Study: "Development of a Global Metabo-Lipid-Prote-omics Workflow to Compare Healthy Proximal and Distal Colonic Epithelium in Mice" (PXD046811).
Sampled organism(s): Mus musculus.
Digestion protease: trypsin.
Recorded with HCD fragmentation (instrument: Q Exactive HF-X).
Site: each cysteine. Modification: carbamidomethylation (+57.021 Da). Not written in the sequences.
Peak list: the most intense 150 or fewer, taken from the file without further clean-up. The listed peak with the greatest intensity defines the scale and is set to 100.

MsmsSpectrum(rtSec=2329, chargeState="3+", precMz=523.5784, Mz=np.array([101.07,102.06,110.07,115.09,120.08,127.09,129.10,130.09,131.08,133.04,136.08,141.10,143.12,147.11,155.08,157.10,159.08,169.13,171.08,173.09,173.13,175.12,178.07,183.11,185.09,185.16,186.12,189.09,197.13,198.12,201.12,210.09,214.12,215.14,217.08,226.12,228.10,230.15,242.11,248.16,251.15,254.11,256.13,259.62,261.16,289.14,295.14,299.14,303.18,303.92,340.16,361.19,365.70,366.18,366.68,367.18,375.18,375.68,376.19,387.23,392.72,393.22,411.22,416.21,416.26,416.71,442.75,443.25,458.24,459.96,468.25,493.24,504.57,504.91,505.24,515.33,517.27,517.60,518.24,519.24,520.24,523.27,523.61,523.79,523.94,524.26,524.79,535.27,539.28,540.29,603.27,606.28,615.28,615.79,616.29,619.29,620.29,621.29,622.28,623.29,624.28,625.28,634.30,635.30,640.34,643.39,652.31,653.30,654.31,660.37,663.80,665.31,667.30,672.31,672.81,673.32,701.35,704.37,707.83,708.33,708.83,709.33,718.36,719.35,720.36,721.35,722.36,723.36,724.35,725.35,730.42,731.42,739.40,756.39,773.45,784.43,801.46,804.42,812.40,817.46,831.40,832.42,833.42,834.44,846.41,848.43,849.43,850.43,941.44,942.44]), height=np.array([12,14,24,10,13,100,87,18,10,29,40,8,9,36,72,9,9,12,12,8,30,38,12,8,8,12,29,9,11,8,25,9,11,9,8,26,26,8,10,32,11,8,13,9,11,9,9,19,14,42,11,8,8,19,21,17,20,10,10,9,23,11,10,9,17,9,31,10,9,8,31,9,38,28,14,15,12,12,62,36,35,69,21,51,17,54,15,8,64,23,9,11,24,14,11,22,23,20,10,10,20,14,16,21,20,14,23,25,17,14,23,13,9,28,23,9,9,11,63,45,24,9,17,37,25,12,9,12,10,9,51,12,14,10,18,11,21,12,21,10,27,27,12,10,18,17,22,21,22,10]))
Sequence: GPANCKECIAGYTK - 99%
PTMs: only the fixed ones
Elemental formula: C65H105N19O22S2
Calculated monoisotopic mass: 1567.7123 Da
Precursor error: +0.7 ppm
Backbone bonds with an ion: 12 of 13
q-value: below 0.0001
Measured neutral mass: 1567.713 Da
Annotation: 102.06 = immonium E; 127.09 = a2; 129.10 = y1-H2O; 130.09 = y1-NH3; 133.04 = immonium C(cam); 136.08 = immonium Y; 147.11 = y1; 155.08 = b2; 198.12 = a3; 226.12 = b3; 230.15 = y2-H2O; 248.16 = y2; 340.16 = b4; 411.22 = y3; 468.25 = y4; 504.57 = y13+++; 504.91 = y13+++ isotope; 505.24 = y13+++ 2nd isotope; 535.27 = y9++; 539.28 = y5; 540.29 = y5 isotope; 606.28 = y10-H2O++; 615.28 = y10++; 615.79 = y10++ isotope; 616.29 = y10++ 2nd isotope; 672.31 = y11++; 672.81 = y11++ isotope; 707.83 = y12++; 708.33 = y12++ isotope; 708.83 = y12++ 2nd isotope; 709.33 = y12++ 3rd isotope; 812.40 = y7; 941.44 = y8; 942.44 = y8 isotope
Likely also present: ELHGQSPVVTPCNK (3+, m/z 522.60): 261.16 = y2; 518.24 = y4; 619.29 = y5; 652.31 = b6; 718.36 = y6; 848.43 = b8